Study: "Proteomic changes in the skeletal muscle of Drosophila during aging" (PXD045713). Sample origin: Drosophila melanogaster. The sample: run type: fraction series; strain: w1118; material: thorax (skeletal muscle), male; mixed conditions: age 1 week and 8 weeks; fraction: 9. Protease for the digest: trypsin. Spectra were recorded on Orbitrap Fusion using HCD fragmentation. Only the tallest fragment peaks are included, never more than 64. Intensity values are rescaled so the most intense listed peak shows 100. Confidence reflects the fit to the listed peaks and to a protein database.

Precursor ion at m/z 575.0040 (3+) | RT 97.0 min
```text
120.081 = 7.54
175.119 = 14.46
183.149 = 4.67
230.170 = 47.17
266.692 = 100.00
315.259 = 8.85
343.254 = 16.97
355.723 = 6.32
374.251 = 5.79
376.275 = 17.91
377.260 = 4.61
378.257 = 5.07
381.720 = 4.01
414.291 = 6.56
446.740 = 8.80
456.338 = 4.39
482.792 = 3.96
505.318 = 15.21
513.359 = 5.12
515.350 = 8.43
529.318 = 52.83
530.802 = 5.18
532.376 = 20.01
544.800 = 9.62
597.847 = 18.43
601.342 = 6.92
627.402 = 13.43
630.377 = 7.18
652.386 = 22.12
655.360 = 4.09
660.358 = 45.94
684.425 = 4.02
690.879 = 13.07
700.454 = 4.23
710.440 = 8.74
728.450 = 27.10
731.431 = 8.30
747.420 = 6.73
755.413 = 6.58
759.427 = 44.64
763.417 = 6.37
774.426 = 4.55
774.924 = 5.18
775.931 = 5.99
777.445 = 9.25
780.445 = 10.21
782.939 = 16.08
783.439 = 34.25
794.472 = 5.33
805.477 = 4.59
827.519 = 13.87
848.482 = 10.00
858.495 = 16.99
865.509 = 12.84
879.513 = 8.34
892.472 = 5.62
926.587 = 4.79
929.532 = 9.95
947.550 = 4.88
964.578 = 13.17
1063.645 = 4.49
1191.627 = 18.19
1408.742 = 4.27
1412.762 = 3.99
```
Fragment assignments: 175.12 y1 +R, 532.38 y2 +K(tmt), 266.69 y2(2+), 794.47 y4 +FD, 865.51 y5 +A, 964.58 y6 +V, 482.79 y6(2+), 1063.65 y7 +V, 597.85 y8(2+) +M, 655.36 y9(2+) +D, 690.88 y10(2+) +A, 343.25 b1 +(tmt)-L, 414.29 b2 +A, 529.32 b3 +D, 660.36 b4 +M, 759.43 b5 +V, 858.50 b6 +V, 929.53 b7 +A, 1191.63 b9 +FD, 515.35 y2-17, 630.38 y3-17, 777.45 y4-17, 848.48 y5-17, 947.55 y6-17, 315.26 a1, 731.43 a5, 120.08 immonium F, 230.17 tag ion
Peptide call: (tmt)-LADMVVAFDK(tmt)R
Probability: 99%
Modified residues: a TMT 6/10/11-plex tag on the N-terminus and a TMT 6/10/11-plex tag on K10 | Monoisotopic mass: 1721.9904 Da | Share of listed intensity explained: 62% | Bonds covered: 9 of 10 | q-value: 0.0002 | Residues the ladder does not order: F8-D9